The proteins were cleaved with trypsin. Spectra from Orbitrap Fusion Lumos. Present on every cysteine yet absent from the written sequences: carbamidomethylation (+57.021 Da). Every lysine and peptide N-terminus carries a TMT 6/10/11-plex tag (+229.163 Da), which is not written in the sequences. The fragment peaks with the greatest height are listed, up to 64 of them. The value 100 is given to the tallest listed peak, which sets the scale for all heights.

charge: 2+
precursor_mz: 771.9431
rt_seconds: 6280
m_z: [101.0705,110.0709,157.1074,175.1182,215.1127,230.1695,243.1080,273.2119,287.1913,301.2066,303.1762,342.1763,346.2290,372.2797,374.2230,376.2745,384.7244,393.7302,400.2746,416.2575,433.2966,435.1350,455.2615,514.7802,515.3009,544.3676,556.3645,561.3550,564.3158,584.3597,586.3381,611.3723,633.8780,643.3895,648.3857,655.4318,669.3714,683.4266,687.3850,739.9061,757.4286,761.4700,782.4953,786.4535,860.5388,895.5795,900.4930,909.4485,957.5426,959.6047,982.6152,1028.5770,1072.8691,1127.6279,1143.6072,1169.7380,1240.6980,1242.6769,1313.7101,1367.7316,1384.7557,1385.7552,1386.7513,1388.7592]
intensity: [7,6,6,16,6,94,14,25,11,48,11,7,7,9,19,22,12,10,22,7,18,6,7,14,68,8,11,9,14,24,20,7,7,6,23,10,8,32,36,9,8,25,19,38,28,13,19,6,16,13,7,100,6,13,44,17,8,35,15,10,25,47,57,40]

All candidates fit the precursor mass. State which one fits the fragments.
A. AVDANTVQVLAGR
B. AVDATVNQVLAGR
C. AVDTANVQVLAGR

(B)

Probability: 99%
Assigned peaks: 230.1695 = whole tag, 515.3009 = b3+, 301.2066 = b1+, 1143.6072 = y11+, 786.4535 = b6+, 687.3850 = b5+, 1242.6769 = y12+, 273.2119 = a1+, 400.2746 = b2+, 586.3381 = b4+, 900.4930 = b7+, 957.5426 = y9+, 175.1182 = y1+, 243.1080 = NQ internal, 1127.6279 = b9+, 303.1762 = y3+, 372.2797 = a2+, 757.4286 = y7+, 1240.6980 = b10+, 669.3714 = b5-H2O+, 416.2575 = y4+, 455.2615 = NQVL internal, 101.0705 = imm. Q, 342.1763 = VNQ internal, 157.1074 = y1-H2O+, 643.3895 = y6+, 215.1127 = y2-NH3+